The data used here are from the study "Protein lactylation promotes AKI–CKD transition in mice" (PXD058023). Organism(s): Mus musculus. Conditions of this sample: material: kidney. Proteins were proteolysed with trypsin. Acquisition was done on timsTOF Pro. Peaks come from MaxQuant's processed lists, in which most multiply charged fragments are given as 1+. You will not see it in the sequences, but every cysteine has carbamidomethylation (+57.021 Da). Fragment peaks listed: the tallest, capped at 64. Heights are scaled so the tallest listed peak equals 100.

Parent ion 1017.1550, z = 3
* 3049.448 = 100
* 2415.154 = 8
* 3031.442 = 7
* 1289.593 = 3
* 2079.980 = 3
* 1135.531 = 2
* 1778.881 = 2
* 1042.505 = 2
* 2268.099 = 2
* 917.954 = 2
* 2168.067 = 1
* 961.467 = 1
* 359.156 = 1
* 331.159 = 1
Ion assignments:
| m/z | ion |
|---|---|
| 917.954 | y16++ |
| 961.467 | y17++ |
| 2079.980 | y19 |
| 2268.099 | y21 |
| 2415.154 | y22 |
| 1289.593 | y23++ |
| 359.156 | b4 |
| 331.159 | a4 |
| 3049.448 | prec |
Call: ESAAIYFTSGTSGPPK(hib)MAEHSHCSLGIK
Match probability: 0.30
Other possibilities: other (confidence 0.70)